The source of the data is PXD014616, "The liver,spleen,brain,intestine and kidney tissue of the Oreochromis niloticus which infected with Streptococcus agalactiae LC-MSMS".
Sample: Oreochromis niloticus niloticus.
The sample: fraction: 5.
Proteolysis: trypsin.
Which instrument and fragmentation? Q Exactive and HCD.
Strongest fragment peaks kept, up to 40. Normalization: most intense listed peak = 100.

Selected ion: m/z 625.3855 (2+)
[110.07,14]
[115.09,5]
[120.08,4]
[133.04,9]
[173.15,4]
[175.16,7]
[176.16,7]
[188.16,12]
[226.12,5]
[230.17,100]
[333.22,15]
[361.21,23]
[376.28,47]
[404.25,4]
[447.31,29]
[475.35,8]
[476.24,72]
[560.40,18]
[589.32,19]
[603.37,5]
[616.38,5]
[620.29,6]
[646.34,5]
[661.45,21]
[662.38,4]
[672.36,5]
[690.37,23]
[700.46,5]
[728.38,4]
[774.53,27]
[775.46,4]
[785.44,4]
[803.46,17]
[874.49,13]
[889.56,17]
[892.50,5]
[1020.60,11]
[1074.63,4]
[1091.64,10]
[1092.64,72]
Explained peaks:
230.17 whole tag
333.22 a1
361.21 b1
376.28 y1
447.31 y2
476.24 b2
560.40 y3
589.32 b3
616.38 p-H2O 2+
661.45 y4
662.38 a4
672.36 b4-H2O
690.37 b4
774.53 y5
775.46 a5
785.44 b5-H2O
803.46 b5
874.49 b6
889.56 y6
ID: (+229.16)-MDLTLAK(+229.16) - confident
Mods: a TMT 6/10/11-plex tag on the N-terminus and a TMT 6/10/11-plex tag on K7
Elemental formula: C50[13C]8H102N10[15N]2O15S
Monoisotopic mass: 1248.7517 Da
Share of listed intensity explained: 69%
Cleavages seen: 6 of 6
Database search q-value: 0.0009
From protein: Bactericidal permeability-increasing protein (LOC100695019, A0A669CGK3)
Order not fixed by the main ion series: none